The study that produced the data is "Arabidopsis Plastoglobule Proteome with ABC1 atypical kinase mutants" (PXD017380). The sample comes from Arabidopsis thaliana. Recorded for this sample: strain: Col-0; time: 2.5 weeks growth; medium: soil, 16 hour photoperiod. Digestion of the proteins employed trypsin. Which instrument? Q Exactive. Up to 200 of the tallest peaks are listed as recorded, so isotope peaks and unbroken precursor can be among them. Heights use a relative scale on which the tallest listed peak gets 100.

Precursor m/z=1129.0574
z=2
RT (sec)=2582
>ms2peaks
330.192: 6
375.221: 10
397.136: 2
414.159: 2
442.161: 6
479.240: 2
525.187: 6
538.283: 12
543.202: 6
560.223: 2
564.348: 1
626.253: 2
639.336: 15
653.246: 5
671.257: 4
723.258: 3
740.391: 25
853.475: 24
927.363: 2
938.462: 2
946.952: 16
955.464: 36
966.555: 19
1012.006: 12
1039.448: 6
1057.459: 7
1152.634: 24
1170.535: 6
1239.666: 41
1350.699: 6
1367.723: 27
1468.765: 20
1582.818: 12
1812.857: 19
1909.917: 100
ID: FSLPS[+27.9949]DNTQSWLLTTYLDK (85%)
PTMs: formylation on S5 | Mass error: +2.3 ppm | Bonds covered: 14 of 18 | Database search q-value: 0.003 | Observed mass: 2256.100 Da | Order taken from the database: F1-S2, S5-D6, L17-K19
What each peak is:
| m/z | ion |
|---|---|
| 375.221 | y(3) |
| 442.161 | internal PS[+27.9949]DN |
| 538.283 | y(4) |
| 543.202 | internal PS[+27.9949]DNT |
| 639.336 | y(5) |
| 740.391 | y(6) |
| 853.475 | y(7) |
| 946.952 | y(16)-17(2+) |
| 955.464 | y(16)(2+) |
| 966.555 | y(8) |
| 1012.006 | y(17)(2+) |
| 1152.634 | y(9) |
| 1239.666 | y(10) |
| 1350.699 | y(11)-17 |
| 1367.723 | y(11) |
| 1468.765 | y(12) |
| 1582.818 | y(13) |
| 1812.857 | y(15) |
| 1909.917 | y(16) |